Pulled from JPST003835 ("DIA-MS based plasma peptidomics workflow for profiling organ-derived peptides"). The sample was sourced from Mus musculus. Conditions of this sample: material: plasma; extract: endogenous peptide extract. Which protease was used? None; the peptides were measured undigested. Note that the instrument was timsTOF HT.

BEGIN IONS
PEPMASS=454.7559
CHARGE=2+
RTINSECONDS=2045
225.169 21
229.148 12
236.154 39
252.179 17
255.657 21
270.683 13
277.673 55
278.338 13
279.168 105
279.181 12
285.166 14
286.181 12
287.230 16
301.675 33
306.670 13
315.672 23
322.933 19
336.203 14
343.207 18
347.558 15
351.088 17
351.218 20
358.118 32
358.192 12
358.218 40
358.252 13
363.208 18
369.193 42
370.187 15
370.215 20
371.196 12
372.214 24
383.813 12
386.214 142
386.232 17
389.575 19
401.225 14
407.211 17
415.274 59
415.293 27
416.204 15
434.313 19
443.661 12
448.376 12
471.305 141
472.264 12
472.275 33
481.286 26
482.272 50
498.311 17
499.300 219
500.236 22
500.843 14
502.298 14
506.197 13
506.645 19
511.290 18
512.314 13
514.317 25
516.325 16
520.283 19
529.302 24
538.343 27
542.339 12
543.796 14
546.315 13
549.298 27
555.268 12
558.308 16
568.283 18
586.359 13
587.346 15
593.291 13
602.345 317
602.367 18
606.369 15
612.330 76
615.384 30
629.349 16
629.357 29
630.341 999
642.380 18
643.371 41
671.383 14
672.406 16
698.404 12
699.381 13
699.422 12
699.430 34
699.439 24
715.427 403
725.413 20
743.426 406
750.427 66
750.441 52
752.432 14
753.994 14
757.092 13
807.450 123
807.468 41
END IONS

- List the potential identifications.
  TGARIMLF
Confidence: 99%

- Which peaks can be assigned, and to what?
  - 279.168: y2
- 285.166: internal-GAR
- 306.670: b6-H2O 2+
- 315.672: b6 2+
- 358.218: a4
- 363.208: b7-H2O 2+
- 369.193: b4-NH3
- 372.214: b7 2+
- 386.214: b4
- 471.305: a5
- 481.286: b5-H2O
- 482.272: b5-NH3
- 499.300: b5
- 514.317: internal-RIML
- 602.345: a6
- 612.330: b6-H2O
- 630.341: b6
- 715.427: a7
- 725.413: b7-H2O
- 743.426: b7
- 750.427: y6
- 807.450: y7

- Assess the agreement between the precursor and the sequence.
  Error in ppm: +2.5 (calculated m/z 454.7548).